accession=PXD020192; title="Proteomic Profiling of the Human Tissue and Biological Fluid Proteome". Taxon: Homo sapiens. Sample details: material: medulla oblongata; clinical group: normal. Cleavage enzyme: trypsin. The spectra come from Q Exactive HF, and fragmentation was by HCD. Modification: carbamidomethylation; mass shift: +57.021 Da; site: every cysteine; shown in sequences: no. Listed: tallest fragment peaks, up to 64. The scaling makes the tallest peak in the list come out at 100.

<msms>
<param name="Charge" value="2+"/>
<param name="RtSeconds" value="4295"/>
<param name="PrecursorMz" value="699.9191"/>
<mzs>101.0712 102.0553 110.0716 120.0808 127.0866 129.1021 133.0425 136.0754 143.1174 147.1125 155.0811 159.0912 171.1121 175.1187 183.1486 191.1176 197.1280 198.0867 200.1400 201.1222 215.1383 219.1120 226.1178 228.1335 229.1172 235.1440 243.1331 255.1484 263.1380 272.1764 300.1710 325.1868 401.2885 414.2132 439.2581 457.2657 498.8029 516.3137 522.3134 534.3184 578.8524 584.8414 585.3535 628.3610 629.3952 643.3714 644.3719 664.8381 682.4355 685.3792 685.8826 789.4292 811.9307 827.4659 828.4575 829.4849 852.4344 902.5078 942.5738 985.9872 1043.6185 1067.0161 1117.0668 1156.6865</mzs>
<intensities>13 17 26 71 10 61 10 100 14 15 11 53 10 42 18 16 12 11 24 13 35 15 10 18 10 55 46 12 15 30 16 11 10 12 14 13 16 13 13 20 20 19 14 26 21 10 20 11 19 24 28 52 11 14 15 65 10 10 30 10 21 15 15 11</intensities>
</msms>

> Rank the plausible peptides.
LELTLGKLEQVR, 99%

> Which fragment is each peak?
175.1187 is y1, 644.3719 is y5, 829.4849 is y7, 942.5738 is y8, 1043.6185 is y9, 522.3134 is y9 2+, 1156.6865 is y10, 578.8524 is y10 2+, 643.3714 is y11 2+, 243.1331 is b2, 457.2657 is b4, 439.2581 is b4-H2O, 215.1383 is a2, 101.0712 is imm. Q, 102.0553 is imm. E

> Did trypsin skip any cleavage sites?
The sequence shows 1: after K7.

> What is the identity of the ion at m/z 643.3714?
m/z 643.3714 = y11 2+; the last 11 residues (ELTLGKLEQVR), charge 2+.

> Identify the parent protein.
Plectin (PLEC, Q15149), residues 1204 to 1215.

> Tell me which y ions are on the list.
y1, y5, y7, y8, y9, y10 and y11.